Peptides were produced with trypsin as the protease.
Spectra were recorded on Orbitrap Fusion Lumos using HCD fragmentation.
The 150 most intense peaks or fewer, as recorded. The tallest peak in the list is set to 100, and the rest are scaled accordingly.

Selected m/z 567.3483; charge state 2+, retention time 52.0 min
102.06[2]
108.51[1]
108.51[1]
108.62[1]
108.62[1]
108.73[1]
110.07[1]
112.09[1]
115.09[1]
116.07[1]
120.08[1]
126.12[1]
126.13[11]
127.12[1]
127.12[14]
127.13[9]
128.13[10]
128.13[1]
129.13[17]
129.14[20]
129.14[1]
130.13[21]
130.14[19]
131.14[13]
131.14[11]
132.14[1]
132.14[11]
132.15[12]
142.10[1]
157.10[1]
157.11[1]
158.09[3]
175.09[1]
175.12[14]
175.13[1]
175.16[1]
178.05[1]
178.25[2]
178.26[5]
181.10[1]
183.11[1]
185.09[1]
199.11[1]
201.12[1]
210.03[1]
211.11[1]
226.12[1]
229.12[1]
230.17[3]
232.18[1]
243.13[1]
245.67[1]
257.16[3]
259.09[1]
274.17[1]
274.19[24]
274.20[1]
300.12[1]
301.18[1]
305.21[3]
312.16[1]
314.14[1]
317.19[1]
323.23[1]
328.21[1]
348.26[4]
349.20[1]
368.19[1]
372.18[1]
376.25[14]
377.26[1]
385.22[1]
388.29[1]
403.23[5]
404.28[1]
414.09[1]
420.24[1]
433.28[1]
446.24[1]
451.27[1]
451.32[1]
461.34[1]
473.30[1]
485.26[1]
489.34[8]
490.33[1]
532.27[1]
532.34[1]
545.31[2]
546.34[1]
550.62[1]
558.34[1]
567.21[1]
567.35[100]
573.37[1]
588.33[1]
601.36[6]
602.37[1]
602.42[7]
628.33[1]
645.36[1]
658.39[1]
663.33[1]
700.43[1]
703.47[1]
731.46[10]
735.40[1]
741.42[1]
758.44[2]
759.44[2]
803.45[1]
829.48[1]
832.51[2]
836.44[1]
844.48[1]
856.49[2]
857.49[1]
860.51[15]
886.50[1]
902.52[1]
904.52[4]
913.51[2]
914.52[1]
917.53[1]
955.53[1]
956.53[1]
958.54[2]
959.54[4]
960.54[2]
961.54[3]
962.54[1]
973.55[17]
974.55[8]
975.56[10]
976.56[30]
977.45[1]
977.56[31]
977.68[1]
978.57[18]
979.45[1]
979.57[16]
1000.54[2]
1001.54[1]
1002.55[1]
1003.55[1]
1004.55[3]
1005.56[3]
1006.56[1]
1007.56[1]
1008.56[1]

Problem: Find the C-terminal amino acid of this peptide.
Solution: Arginine, R.

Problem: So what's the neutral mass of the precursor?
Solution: M = (m/z − 1.00728) × 2 = 1132.682 Da.

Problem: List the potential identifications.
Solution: [TMTpro]-ALLEEVR
ID confidence: confident, 99%

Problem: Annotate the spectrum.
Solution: 567.35 precursor^2+ | 274.19 y2 | 130.13 tag reporter | 129.14 tag reporter | 130.14 tag reporter | 129.13 tag reporter | 860.51 b5 | 175.12 y1 | 376.25 b1 | 127.12 tag reporter | 131.14 tag reporter | 132.15 tag reporter | 132.14 tag reporter | 131.14 tag reporter | 126.13 tag reporter | 128.13 tag reporter | 731.46 b4 | 127.13 tag reporter | 489.34 b2 | 602.42 b3 | 403.23 y3 | 348.26 a1 | 257.16 y2-17 | 158.09 y1-17 | 305.21 whole tag | 758.44 y6 | 832.51 a5 | 102.06 imm(E) | 645.36 y5 | 703.47 a4 | 129.14 tag reporter | 372.18 int(LEE) | 461.34 a2 | 126.12 tag reporter | 485.26 int(LLEE) | 128.13 tag reporter | 532.27 y4 | 132.14 tag reporter | 628.33 y5-17 | 157.11 y1-18 | 558.34 precursor-18^2+ | 385.22 y3-18 | 127.12 tag reporter | 377.26 b1 isotope | 112.09 imm(R-17) | 741.42 y6-17